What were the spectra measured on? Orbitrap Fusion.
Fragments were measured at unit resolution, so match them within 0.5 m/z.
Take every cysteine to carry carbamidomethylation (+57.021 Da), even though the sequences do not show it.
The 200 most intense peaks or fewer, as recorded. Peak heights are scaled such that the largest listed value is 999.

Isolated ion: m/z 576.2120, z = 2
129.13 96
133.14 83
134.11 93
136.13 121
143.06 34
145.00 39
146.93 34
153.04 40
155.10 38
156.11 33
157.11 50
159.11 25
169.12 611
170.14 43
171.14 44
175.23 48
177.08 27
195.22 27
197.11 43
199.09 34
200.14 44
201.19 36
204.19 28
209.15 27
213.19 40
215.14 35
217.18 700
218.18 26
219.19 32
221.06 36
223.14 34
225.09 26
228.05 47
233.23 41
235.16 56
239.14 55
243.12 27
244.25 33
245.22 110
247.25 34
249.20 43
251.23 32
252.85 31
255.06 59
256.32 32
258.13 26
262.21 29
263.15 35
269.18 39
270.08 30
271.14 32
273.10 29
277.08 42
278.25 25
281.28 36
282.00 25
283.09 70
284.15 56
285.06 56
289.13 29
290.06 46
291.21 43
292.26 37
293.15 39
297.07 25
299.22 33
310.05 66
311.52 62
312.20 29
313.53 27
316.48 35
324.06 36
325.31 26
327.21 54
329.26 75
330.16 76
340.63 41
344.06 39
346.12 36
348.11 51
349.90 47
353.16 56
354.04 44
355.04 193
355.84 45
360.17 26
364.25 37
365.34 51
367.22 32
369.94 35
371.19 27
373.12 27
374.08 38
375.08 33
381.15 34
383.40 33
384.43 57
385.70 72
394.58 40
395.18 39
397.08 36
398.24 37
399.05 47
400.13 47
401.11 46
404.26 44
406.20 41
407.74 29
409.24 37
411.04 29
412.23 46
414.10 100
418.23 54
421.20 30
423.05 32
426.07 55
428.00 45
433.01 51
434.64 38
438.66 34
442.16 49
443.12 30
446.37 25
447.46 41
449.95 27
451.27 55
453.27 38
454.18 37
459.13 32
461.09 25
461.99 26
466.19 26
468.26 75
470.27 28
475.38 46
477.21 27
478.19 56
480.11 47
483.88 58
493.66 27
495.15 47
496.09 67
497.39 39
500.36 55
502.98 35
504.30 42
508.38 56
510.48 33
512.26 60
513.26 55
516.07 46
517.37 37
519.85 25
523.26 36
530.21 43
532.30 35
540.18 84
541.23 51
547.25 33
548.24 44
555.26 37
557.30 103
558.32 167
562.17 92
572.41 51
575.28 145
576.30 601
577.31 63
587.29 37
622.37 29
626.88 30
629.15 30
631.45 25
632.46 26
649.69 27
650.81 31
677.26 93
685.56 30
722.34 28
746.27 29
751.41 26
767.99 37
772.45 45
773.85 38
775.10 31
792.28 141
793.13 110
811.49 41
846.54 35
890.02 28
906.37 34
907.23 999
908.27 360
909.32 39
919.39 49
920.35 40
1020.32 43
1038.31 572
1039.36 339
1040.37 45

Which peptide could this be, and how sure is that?
* S[Phospho]FHHDADDK - secure

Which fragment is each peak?
129.13 = y1-H2O | 217.18 = b2-H3PO4 | 245.22 = y2-NH3 | 262.21 = y2 | 677.26 = b6-H3PO4 | 792.28 = b7-H3PO4 | 907.23 = b8-H3PO4 | 908.27 = b8-H3PO4 isotope

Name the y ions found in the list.
y2.

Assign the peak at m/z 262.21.
m/z 262.21: y2, the last 2 residues (DK), charge 1+.